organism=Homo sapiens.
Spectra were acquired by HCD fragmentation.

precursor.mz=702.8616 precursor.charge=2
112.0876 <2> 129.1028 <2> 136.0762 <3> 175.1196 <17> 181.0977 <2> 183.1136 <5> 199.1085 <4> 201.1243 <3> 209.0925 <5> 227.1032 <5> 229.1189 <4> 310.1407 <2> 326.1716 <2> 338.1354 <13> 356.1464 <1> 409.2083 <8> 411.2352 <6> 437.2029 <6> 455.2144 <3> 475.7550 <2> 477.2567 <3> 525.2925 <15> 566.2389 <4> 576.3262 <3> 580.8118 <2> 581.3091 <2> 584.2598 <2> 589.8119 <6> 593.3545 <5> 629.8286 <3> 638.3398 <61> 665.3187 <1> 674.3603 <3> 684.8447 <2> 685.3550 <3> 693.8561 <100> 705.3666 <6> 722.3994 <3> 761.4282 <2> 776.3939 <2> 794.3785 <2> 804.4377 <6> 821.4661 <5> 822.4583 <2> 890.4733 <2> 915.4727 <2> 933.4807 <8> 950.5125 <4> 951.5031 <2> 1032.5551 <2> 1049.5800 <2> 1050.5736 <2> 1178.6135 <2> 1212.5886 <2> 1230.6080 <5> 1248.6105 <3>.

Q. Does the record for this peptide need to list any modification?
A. No modification to report.

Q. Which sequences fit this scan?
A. EPEVEVEVYRR
Confidence: 99%

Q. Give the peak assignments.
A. 693.8561 -> p-H2O++; 638.3398 -> y10++; 175.1196 -> y1; 525.2925 -> y8++; 338.1354 -> b3-H2O; 933.4807 -> y7-NH3; 804.4377 -> y6-NH3; 411.2352 -> y6++; 705.3666 -> y5-NH3; 589.8119 -> y9++; 437.2029 -> b4-H2O; 1230.6080 -> b10; 593.3545 -> y4; 821.4661 -> y6; 209.0925 -> b2-H2O; 227.1032 -> b2; 566.2389 -> b5-H2O; 950.5125 -> y7; 199.1085 -> a2; 229.1189 -> EV internal; 722.3994 -> y5; 201.1243 -> EV-CO internal; 477.2567 -> y3-NH3; 629.8286 -> y10-NH3++; 136.0762 -> imm(Y); 576.3262 -> y4-NH3; 455.2144 -> b4; 475.7550 -> y7++; 1212.5886 -> b10-H2O; 1032.5551 -> y8-NH3; 326.1716 -> PEV internal; 581.3091 -> y9-NH3++; 112.0876 -> imm(R-NH3); 584.2598 -> b5; 1049.5800 -> y8; 1178.6135 -> y9; 580.8118 -> y9-H2O++; 356.1464 -> b3; 665.3187 -> b6-H2O

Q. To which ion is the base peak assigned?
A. mz=693.8561; ion=p-H2O++; description=the whole peptide after loss of water

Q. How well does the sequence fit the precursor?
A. m/z calculated: 702.8595. Resulting error: +3.0 ppm.

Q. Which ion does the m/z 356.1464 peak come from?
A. The signal at m/z 356.1464 corresponds to b3, namely the first 3 residues (EPE), charge 1+.

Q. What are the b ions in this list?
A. b2, b3, b4, b5 and b10.